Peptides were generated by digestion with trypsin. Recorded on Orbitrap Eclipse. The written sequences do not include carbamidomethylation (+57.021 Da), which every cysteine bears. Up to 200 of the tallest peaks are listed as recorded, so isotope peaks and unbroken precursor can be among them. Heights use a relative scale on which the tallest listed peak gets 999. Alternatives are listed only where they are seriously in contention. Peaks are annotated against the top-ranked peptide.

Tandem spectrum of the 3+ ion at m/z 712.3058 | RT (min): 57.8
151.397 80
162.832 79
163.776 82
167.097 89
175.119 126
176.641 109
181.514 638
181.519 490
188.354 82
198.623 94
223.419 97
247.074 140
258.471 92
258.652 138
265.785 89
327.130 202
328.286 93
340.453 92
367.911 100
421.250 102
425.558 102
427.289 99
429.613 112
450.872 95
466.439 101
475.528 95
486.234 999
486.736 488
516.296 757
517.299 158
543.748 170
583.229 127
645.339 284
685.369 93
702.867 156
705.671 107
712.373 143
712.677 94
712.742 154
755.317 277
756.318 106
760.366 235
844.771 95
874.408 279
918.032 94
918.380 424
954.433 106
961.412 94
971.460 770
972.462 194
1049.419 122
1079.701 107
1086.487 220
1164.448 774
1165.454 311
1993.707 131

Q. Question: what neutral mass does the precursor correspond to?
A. From (m/z − 1.00728) × 3 we get 2133.896 Da.

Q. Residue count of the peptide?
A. The peptide is 17 residues long.

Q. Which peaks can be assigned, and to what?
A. y1 = 175.119, y4 = 516.296, y4 2+ = 258.652, y5 = 645.339, y6 = 760.366, y7 = 874.408, y8 = 971.460, y8 2+ = 486.234, y9 = 1086.487, y9 2+ = 543.748, b6 = 755.317, b7 = 918.380, b8 = 1049.419, b9 = 1164.448, y8-NH3 = 954.433, internal MD = 247.074, internal DPN = 327.130, y8 2+ M+1 = 486.736, y4 M+1 = 517.299, b6 M+1 = 756.318, y8 M+1 = 972.462, b9 M+1 = 1165.454

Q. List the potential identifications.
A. KCFFGDYMDPNDEPMLR
Certainty: 99%

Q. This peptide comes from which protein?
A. AAA+ ATPase domain-containing protein (CHLRE_02g107050v5, A0A2K3E2P7), residues 2396 to 2412.